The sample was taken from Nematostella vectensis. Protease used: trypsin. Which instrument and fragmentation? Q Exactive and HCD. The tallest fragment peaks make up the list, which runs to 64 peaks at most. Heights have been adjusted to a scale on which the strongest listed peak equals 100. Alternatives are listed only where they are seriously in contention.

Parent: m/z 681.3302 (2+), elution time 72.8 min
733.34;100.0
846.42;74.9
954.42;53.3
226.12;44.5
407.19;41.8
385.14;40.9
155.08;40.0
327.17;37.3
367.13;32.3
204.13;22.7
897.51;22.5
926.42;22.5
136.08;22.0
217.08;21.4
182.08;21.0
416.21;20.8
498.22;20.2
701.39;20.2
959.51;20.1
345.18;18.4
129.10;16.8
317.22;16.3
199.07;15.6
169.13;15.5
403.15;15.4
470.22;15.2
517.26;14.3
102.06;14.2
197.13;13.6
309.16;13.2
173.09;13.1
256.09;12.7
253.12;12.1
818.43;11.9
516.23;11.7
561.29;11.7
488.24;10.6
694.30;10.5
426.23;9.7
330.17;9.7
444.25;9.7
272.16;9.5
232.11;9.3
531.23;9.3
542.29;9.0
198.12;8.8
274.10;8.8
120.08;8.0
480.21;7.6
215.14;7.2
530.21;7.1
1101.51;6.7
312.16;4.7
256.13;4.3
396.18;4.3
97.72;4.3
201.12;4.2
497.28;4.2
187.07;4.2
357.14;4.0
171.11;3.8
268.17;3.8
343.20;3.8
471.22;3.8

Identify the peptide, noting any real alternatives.
EGSEIIGDEDLGK
Confidence: firm, 99%

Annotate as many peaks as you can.
m/z 733.34: y7
m/z 846.42: y8
m/z 385.14: b4-H2O
m/z 204.13: y2
m/z 498.22: b5-H2O
m/z 959.51: y9
m/z 129.10: y1-H2O
m/z 317.22: y3
m/z 403.15: b4
m/z 102.06: a1
m/z 256.09: b3-H2O
m/z 516.23: b5
m/z 561.29: y5
m/z 488.24: a5
m/z 330.17: SEI internal
m/z 274.10: b3
m/z 312.16: SEI-H2O internal
m/z 187.07: b2

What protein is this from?
Uncharacterized protein (NEMVEDRAFT_v1g242530, A7S372), residues 72 to 84.